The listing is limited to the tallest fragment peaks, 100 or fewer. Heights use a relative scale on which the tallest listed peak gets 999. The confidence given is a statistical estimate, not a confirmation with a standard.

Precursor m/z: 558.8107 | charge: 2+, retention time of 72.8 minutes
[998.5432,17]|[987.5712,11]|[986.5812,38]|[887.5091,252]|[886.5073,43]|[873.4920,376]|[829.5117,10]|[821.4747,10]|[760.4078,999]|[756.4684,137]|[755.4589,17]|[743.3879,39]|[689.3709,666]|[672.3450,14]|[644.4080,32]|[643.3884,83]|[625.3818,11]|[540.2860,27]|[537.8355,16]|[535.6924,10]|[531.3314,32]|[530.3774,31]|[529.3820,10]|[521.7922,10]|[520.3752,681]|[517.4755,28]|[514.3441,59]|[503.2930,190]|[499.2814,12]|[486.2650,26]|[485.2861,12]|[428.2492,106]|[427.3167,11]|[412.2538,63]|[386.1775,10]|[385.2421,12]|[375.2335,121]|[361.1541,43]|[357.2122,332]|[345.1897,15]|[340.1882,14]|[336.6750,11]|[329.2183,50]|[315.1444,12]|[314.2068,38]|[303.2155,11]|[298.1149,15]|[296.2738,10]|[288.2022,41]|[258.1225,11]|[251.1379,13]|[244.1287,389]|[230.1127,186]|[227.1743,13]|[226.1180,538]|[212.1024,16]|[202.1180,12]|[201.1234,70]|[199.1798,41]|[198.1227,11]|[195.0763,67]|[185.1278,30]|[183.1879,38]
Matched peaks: {"288.2022": "y2", "375.2335": "y3", "503.2930": "y4", "689.3709": "y5", "345.1897": "y5(2+)", "760.4078": "y6", "873.4920": "y7", "986.5812": "y8", "244.1287": "b2", "357.2122": "b3", "428.2492": "b4", "485.2861": "y4-H2O", "486.2650": "y4-NH3", "672.3450": "y5-NH3", "336.6750": "y5-NH3(2+)", "743.3879": "y6-NH3", "226.1180": "b2-H2O", "329.2183": "a3", "185.1278": "internal-LA", "199.1798": "internal-LL-CO", "201.1234": "internal-SL", "227.1743": "internal-LL", "258.1225": "internal-AW", "315.1444": "internal-WQ"}
Potential peptides: {"[Carbamyl]-SLLAWQSLR": "very strong"}
Mods: carbamylation on the N-terminus
Calculated mass: 1115.6087 Da
Bond coverage: 7 of 8
Neutral mass: 1115.607 Da

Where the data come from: Derived from Homo sapiens. Recorded for this sample: strain: BT-474; material: cultured breast cancer cells; extract: full proteome, hydrophilic strong anion exchange fractionation; fraction: 2. Cleavage enzyme: trypsin. For these spectra the fragmentation method was HCD.